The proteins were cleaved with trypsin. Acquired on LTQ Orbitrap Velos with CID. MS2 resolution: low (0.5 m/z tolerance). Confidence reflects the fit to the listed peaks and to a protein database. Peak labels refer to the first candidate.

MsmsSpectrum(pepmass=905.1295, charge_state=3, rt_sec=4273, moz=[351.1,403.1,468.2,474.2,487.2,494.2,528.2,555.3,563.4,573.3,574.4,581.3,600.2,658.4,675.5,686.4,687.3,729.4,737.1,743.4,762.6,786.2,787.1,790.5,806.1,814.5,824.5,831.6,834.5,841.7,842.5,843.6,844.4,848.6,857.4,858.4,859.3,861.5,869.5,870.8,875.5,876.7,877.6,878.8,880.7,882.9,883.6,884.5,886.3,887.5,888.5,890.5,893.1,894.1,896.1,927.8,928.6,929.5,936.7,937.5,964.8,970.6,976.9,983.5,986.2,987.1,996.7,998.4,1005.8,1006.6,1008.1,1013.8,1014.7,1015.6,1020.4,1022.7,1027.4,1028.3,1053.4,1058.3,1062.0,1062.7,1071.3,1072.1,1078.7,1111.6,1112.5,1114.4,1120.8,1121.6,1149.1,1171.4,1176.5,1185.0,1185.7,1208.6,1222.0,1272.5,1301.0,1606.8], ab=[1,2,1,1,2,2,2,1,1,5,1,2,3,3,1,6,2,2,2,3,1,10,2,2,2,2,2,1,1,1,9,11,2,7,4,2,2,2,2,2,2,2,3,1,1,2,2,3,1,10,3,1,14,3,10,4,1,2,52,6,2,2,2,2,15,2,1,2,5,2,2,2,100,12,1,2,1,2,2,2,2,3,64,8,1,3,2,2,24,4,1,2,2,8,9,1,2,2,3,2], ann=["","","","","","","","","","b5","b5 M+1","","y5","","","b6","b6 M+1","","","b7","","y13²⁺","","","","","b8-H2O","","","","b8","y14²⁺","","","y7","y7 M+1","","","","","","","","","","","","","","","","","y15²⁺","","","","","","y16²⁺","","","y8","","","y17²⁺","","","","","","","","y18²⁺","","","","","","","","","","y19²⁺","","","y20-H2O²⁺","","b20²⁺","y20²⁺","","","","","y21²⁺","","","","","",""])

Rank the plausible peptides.
LGC(+71.04)EVLGVSVDSQFTHLAWINTPR (0.85); alternatively other (0.15)